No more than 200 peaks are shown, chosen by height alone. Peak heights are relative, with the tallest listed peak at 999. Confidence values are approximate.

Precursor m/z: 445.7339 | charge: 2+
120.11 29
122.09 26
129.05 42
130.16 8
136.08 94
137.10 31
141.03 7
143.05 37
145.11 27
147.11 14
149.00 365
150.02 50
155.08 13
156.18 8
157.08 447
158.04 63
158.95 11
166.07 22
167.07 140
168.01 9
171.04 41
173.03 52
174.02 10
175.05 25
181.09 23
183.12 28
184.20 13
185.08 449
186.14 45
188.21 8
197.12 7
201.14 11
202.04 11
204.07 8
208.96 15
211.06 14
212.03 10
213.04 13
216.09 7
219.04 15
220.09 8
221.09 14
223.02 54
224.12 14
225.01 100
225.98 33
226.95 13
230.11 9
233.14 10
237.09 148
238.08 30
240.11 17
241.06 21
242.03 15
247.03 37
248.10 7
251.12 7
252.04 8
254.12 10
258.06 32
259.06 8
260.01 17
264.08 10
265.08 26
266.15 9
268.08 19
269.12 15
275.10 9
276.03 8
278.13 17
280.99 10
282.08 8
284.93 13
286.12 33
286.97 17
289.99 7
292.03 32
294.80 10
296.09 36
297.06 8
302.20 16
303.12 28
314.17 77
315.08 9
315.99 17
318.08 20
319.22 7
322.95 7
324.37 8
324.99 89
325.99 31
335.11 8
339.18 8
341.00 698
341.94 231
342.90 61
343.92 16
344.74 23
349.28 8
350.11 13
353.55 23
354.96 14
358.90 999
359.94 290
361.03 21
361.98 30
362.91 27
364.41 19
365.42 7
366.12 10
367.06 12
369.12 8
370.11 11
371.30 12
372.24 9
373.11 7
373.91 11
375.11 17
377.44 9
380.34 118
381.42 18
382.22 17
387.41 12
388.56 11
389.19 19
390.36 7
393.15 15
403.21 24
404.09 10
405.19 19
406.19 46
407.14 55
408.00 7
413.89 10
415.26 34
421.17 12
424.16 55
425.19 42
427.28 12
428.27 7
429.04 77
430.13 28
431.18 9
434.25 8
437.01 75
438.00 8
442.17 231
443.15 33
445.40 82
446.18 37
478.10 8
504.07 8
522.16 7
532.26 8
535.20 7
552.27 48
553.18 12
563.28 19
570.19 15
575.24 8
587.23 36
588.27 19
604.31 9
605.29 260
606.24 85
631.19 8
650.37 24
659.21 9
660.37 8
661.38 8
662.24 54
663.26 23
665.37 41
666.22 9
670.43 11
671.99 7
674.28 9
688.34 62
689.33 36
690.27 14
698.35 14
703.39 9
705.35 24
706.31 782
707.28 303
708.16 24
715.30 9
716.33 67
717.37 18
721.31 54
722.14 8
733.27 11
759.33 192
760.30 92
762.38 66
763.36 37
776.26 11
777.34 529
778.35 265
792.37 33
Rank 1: IATYQER(+10), probability 0.99
Matched intensity: 40%
Cleavages seen: 5 of 6
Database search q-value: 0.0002
Measured neutral mass: 889.453 Da
Residues whose order the peaks leave open: E6-R7
Peak identities: 136.08: immonium Y | 157.08: a2 | 167.07: b2-H2O or y1-H2O | 185.08: y1 or b2 | 258.06: a3 | 286.12: b3 | 296.09: y2-H2O | 314.17: y2 | 380.34: y6-H2O^2+ | 424.16: y3-H2O | 442.17: y3 | 443.15: y3 iso1 | 587.23: y4-H2O | 605.29: y4 | 606.24: y4 iso1 | 706.31: y5 | 707.28: y5 iso1 | 759.33: y6-H2O | 777.34: y6 | 778.35: y6 iso1

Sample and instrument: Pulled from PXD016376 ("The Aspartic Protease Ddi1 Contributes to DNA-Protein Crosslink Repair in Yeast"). Source species: Saccharomyces cerevisiae. Sample details: material: chromatin fraction. The enzyme used for digestion was trypsin. Instrument: Orbitrap Fusion (fragmentation by HCD). Fragments were measured at unit resolution, so match them within 0.5 m/z.